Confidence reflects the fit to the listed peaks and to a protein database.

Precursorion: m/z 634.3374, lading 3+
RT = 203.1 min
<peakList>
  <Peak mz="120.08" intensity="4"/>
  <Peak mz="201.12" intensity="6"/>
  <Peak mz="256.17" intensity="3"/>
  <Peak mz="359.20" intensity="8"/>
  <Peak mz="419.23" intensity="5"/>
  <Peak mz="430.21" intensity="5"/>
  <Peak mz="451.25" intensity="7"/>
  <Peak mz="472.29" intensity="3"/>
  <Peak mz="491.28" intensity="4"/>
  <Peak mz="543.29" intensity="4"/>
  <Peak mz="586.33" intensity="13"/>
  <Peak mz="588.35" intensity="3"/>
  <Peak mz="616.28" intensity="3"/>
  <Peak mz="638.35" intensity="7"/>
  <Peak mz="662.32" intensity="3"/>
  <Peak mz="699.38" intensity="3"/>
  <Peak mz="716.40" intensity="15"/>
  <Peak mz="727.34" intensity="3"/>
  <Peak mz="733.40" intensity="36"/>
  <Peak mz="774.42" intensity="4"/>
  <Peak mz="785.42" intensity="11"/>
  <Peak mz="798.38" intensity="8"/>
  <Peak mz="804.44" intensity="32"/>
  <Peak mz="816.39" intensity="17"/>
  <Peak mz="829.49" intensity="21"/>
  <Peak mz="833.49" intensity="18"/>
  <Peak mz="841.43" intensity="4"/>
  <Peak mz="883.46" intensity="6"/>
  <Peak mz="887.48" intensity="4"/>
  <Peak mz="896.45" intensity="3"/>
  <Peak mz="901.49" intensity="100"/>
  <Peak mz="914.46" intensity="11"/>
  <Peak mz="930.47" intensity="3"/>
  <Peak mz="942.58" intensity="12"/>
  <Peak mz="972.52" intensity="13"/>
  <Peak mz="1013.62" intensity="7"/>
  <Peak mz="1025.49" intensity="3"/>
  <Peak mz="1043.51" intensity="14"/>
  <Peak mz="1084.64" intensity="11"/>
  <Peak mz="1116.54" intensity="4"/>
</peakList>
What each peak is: 359.20 y3 +PSR, 472.29 y4 +I, 586.33 y5 +N, 733.40 y6 +F, 804.44 y7 +A, 901.49 y8 +P, 451.25 y8²⁺, 972.52 y9 +A, 201.12 b2 +IS, 662.32 b7, 816.39 b9 +PG, 798.38 b9-H2O, 430.21 internal PAFN, 543.29 internal PAFNI, 120.08 Imm-F
Peptide call: ISFGAEGPGLAPAFNIPSR, low; LSFGAEGPGLAPAFNIPSR, low

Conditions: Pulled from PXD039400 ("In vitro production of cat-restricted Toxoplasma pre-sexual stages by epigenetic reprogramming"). Species in the dataset: Homo sapiens and Toxoplasma gondii RH. The sample: strain: RH AP2XII-1 mAID / AP2XI-2 mAID; material: infected human foreskin fibroblast cells; genotype: AP2XII-1 and AP2XI-2 conditional double knockdown (auxin-inducible degron); treatment: indole-3-acetic acid (AP2 depletion); time: 48 h; medium: DMEM with 10% fetal bovine serum. Peptides were produced with trypsin as the protease. Instrument for these spectra: Q Exactive HF.